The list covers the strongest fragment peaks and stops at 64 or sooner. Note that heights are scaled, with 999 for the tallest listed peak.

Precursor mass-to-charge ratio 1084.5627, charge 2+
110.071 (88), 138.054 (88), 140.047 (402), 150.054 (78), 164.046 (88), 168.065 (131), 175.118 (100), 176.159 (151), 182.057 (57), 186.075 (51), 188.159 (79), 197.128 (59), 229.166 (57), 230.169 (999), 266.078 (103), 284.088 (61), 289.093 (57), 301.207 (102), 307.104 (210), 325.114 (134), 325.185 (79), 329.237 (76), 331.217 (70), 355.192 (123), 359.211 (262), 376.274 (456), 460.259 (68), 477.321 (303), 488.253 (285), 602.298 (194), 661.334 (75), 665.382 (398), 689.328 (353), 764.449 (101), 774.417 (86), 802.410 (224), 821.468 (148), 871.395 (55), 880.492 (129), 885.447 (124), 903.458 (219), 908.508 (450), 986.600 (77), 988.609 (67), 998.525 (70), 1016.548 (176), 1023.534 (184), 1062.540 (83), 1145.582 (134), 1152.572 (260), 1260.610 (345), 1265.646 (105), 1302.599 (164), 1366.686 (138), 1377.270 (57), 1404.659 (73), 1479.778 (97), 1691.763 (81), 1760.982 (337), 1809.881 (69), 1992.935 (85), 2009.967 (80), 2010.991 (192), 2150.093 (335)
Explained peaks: 376.274 y1, 477.321 y2, 665.382 y4, 764.449 y5, 821.468 y6, 908.508 y7, 1023.534 y8, 1152.572 y9, 1265.646 y10, 1479.778 y12, 359.211 b1, 488.253 b2, 602.298 b3, 689.328 b4, 802.410 b5, 903.458 b6, 1016.548 b7, 1145.582 b8, 1260.610 b9, 1404.659 b11, 885.447 b6-H2O, 998.525 b7-H2O, 331.217 a1, 460.259 a2, 661.334 a4, 774.417 a5, 230.169 cleaved tag
Peptide call: [+229.1629]-EENSLTIQ[+0.9840]DSGVGMTK[+229.1629]
Conf.: 99%
Other candidates: nothing close
Chemical formula: C85[13C]8H156N20[15N]2O34S; Theoretical neutral mass: 2167.1084 Da; Share of listed intensity explained: 59%; Cleavages seen: 14 of 15; Observed mass: 2167.111 Da

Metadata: Source species: Nematostella vectensis. Recorded for this sample: material: decellularized mesoglea (extracellular matrix). Protease: trypsin. Instrument of acquisition: Q Exactive.